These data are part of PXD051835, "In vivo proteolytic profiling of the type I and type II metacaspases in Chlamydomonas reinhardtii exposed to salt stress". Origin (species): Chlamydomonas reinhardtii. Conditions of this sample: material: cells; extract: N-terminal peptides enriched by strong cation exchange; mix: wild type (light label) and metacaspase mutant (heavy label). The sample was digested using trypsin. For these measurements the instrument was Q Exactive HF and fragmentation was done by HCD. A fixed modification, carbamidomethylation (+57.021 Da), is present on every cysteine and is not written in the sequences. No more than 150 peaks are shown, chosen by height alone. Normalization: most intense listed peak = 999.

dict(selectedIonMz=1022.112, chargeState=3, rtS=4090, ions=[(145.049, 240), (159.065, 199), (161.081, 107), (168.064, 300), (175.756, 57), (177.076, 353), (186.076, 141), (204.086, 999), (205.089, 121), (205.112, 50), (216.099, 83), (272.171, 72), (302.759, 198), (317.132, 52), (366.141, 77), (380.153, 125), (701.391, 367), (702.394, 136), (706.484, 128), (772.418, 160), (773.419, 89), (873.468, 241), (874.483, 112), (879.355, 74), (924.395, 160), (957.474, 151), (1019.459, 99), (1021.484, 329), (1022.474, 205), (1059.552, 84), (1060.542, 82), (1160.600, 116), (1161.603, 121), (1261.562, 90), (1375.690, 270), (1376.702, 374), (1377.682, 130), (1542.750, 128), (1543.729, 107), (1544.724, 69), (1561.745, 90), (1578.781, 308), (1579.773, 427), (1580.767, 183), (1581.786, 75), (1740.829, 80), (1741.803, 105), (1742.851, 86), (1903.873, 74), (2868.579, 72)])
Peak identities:
* 701.391 = y7
* 772.418 = y8 +A
* 873.468 = y9 +T
* 1059.552 = y10 +W
* 1160.600 = y11 +T
* 216.099 = b2 +NT
* 168.064 = oxonium HexNAc-2H2O
* 186.076 = oxonium HexNAc-H2O
* 204.086 = oxonium HexNAc
* 366.141 = oxonium HexHexNAc
* 1375.690 = Y0
* 1578.781 = Y1
* 205.089 = oxonium HexNAc isotope
* 702.394 = y7 isotope
* 773.419 = y8 isotope
* 1161.603 = y11 isotope
* 1376.702 = Y0 isotope
* 1579.773 = Y1 isotope
* 1580.767 = Y1 2nd isotope
Leading candidate: NTTWTAPAGTTVR, glycosylated (about 1687 Da of glycan, composition uncertain), taking the precursor as the M+2 isotope peak (90%)